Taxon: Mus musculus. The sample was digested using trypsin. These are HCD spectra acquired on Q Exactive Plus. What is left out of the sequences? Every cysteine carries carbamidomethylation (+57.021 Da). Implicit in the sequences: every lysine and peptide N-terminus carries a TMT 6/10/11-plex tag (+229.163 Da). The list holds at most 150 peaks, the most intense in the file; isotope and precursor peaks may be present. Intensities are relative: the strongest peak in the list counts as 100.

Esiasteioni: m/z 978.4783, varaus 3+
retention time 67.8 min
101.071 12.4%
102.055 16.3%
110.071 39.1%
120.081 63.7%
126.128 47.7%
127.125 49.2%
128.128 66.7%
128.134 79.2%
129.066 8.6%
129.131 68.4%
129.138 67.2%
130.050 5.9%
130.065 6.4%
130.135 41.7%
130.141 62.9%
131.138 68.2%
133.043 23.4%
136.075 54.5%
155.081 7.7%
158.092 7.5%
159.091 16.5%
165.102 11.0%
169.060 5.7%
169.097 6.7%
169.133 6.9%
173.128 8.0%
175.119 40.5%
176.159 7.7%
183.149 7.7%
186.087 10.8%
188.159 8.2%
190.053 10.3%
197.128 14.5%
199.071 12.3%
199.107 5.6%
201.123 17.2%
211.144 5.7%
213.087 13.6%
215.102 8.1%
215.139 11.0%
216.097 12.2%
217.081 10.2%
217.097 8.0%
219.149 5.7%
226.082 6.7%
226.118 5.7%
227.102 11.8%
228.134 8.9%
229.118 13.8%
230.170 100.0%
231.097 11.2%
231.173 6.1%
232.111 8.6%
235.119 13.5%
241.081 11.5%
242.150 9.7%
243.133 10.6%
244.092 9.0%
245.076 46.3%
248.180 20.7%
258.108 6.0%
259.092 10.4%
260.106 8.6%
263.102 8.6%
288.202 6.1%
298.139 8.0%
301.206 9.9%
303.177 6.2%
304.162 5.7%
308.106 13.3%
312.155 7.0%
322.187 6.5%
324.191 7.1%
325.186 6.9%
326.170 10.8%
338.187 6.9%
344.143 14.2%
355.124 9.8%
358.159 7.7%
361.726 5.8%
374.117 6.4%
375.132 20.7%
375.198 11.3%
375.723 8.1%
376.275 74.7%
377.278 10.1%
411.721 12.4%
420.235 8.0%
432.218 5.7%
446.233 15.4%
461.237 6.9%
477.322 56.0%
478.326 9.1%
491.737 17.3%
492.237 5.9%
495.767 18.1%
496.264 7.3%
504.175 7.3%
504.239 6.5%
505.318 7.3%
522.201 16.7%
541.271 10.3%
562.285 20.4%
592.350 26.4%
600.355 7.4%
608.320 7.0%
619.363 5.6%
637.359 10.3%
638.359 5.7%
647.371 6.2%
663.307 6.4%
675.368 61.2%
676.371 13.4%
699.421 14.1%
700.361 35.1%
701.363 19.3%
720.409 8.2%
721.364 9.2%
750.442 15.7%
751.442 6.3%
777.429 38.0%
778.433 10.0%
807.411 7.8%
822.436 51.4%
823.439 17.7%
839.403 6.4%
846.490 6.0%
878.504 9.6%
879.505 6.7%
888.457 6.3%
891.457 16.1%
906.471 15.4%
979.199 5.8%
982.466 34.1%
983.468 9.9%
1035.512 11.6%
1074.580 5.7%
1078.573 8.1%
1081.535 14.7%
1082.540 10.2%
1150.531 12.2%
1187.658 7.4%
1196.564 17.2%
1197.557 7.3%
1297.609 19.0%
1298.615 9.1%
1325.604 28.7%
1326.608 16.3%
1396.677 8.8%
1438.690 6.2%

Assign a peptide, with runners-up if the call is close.
* ACTIFCVDEIVVFDEEGQDTK | 99%

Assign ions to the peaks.
376.28 [y1]; 477.32 [y2]; 592.35 [y3]; 720.41 [y4]; 777.43 [y5]; 906.47 [y6]; 1035.51 [y7]; 1150.53 [y8]; 1297.61 [y9]; 1396.68 [y10]; 301.21 [b1]; 461.24 [b2]; 562.29 [b3]; 675.37 [b4]; 822.44 [b5]; 982.47 [b6]; 1081.54 [b7]; 1196.56 [b8]; 1325.60 [b9]; 1438.69 [b10]; 888.46 [y6-18]; 647.37 [a4]; 344.14 [internal VDE]; 358.16 [internal DEI]; 374.12 [internal DEE]; 375.13 [internal CVD]; 504.18 [internal CVDE]; 522.20 [internal FCVD]; 101.07 [imm Q]; 102.06 [imm E]; 120.08 [imm F]; 133.04 [imm C(cam)]; 230.17 [tag ion]; 126.13 [reporter ion]; 127.13 [reporter ion]; 128.13 [reporter ion]; 128.13 [reporter ion]; 129.13 [reporter ion]; 129.14 [reporter ion]; 130.14 [reporter ion]; 130.14 [reporter ion]; 131.14 [reporter ion]; 231.17 [tag ion M+1]; 377.28 [y1 M+1]; 478.33 [y2 M+1]; 676.37 [b4 M+1]; 778.43 [y5 M+1]; 823.44 [b5 M+1]; 983.47 [b6 M+1]; 1082.54 [b7 M+1]; 1197.56 [b8 M+1]; 1298.62 [y9 M+1]; 1326.61 [b9 M+1]

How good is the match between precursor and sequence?
Against the calculated m/z of 978.4819, the error is -3.7 ppm.

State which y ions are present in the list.
y1, y2, y3, y4, y5, y6, y7, y8, y9 and y10.